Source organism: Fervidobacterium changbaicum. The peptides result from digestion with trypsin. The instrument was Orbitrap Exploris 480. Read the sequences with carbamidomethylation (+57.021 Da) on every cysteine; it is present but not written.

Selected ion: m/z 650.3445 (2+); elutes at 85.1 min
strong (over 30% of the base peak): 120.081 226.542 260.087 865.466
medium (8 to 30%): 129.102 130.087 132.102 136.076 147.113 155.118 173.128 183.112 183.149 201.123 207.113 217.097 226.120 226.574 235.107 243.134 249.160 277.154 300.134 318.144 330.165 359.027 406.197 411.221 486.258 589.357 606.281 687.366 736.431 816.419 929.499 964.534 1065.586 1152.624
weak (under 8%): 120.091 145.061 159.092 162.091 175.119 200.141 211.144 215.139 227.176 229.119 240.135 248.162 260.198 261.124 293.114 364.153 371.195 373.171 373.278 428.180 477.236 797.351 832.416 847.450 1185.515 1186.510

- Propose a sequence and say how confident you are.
  FSTVEFSELIK - very strong

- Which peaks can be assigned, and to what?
  120.081 (F immonium) | 129.102 (y1-H2O) | 130.087 (y1-NH3) | 147.113 (y1) | 207.113 (a2) | 217.097 (b2-H2O) | 235.107 (b2) | 260.198 (y2) | 318.144 (b3-H2O) | 330.165 (int TVE) | 364.153 (int EFS) | 373.278 (y3) | 477.236 (int TVEF) | 589.357 (y5) | 736.431 (y6) | 847.450 (y7-H2O) | 865.466 (y7) | 964.534 (y8) | 1065.586 (y9) | 1152.624 (y10)
Another precursor seems to contribute: SGDILEYLYTK/2 at m/z 651.34, with 145.061 (b2) | 248.162 (y2) | 260.087 (b3) | 373.171 (b4) | 411.221 (y3) | 486.258 (b5) | 816.419 (y6) | 929.499 (y7)